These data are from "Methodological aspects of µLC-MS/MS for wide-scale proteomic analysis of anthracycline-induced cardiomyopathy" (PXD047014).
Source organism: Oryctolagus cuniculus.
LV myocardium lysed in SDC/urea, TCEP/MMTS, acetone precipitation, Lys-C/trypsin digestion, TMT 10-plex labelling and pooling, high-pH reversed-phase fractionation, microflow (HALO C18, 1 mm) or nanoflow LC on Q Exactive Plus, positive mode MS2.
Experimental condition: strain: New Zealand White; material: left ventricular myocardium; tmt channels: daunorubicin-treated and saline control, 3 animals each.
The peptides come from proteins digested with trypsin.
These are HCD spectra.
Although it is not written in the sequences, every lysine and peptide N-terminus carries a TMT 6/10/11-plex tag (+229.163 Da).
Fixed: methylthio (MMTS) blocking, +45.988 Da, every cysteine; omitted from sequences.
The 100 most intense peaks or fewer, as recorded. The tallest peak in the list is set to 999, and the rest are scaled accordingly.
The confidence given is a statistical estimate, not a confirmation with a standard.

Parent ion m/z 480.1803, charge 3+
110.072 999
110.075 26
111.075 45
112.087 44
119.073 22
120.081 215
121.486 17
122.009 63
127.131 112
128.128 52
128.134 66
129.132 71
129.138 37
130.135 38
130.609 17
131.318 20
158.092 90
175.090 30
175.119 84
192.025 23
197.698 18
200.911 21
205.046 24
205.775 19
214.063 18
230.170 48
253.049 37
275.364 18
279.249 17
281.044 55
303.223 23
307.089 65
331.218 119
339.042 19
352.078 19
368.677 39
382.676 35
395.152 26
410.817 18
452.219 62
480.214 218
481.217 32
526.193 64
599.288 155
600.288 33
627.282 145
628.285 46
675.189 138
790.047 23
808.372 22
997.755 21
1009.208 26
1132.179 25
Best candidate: TCFHCMACR (secure, 99%)
Modifications: only the fixed ones
Cleavages seen: 6 of 8
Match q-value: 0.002
Ions assigned:
110.072: immonium H
120.081: immonium F
599.288: a3
627.282: b3
675.189: y5
331.218: b1
127.131: reporter ion
158.092: y1-NH3
175.119: y1
129.132: reporter ion
128.134: reporter ion
307.089: y2-NH3
526.193: y4
452.219: a2
281.044: int CM
128.128: reporter ion
230.170: cleaved tag
628.285: b3 iso1
111.075: immonium H iso1
112.087: immonium R-NH3
130.135: reporter ion
129.138: reporter ion
253.049: int CM-CO
382.676: b4^2
600.288: a3 iso1
395.152: y3
303.223: a1
352.078: int CMA